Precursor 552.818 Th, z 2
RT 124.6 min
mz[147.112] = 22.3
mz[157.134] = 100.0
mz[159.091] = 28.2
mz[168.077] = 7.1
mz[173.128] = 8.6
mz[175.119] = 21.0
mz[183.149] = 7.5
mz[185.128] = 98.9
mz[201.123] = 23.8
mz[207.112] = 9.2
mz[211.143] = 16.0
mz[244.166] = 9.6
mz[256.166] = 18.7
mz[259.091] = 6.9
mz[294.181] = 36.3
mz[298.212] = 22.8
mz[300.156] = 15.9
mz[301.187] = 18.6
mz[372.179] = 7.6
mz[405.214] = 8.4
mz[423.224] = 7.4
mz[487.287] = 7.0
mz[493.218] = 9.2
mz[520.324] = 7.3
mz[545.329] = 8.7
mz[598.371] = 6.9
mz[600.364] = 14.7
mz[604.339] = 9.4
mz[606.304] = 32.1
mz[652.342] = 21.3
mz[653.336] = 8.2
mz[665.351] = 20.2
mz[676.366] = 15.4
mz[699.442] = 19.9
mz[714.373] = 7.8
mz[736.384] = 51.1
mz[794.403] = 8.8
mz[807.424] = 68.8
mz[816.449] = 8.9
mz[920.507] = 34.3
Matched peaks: 147.112: y1; 294.181: y2; 423.224: y3; 665.351: y5; 736.384: y6; 807.424: y7; 920.507: y8; 185.128: b2; 298.212: b3; 405.214: y3-H2O; 157.134: a2; 256.166: internal LAA; 259.091: internal EE; 372.179: internal LEE
Interpretation: ALLAALEEFK (high)
Elemental formula: C52H85N11O15; Calculated mass: 1103.6227 Da; Matched intensity: 59%; Bonds covered: 7 of 9; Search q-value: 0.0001; Source protein: ATP synthase subunit alpha (atpA, Q6MGM5); Observed mass: 1103.621 Da; Residues whose order the peaks leave open: A1-L2, L6-E7

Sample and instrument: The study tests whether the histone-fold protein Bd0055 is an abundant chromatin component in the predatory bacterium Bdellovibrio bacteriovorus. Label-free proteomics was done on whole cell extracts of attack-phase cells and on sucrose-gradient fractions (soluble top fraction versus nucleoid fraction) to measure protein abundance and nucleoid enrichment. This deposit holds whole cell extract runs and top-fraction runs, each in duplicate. Digested with trypsin. The fragmentation method was HCD.